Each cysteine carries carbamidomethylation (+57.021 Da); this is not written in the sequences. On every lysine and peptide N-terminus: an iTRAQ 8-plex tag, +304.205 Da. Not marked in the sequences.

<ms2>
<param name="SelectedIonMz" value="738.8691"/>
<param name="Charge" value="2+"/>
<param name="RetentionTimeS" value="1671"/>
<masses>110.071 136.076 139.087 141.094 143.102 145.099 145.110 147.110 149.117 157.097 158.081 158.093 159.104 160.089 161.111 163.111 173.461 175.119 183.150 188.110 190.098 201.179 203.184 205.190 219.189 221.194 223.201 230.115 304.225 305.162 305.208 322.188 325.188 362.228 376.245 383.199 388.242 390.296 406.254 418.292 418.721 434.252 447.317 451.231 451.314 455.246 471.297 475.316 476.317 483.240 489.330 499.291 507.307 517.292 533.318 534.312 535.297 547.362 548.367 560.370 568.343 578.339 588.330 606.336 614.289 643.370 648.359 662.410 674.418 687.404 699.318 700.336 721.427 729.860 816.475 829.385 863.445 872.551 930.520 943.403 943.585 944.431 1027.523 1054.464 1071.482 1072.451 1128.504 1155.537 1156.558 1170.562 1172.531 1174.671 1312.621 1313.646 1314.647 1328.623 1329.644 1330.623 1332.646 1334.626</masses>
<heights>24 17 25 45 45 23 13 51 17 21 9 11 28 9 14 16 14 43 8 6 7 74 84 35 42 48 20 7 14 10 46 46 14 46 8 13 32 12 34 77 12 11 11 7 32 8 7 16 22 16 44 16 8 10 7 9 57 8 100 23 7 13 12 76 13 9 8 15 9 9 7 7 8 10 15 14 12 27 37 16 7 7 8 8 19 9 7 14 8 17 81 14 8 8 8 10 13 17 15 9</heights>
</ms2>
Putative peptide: TQNSQYEFR
Estimated confidence: 90%
Modified residues: only the fixed ones
Formula: C57[13C]7H97N18[15N]O21
Theoretical neutral mass: 1475.7312 Da
Precursor error: -5.1 ppm
Cleavages seen: 7 of 8
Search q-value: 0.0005
Cleavage: one end was not made by the enzyme
Stretches of unproven order: S4-Q5
Labelled peaks: 175.119 y1; 322.188 y2; 451.231 y3; 614.289 y4; 829.385 y6; 1071.482 y8; 406.254 b1; 534.312 b2; 648.359 b3; 863.445 b5; 1155.537 b7; 158.093 y1-NH3; 305.162 y2-NH3; 1054.464 y8-NH3; 517.292 b2-NH3; 729.860 prec-H2O++; 136.076 imm Y

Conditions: The specimen is from Sus scrofa domesticus. Conditions of this sample: run type: fraction series; strain: Duroc x Landrace x Large White crossbred; material: longissimus dorsi skeletal muscle; multiplexed diets: control (1.31% lysine), lysine deficiency (0.83% lysine), lysine rescue, pooled reference; fraction: 10. Peptides were generated by digestion with trypsin. MS/MS on Orbitrap Fusion, fragmentation by HCD.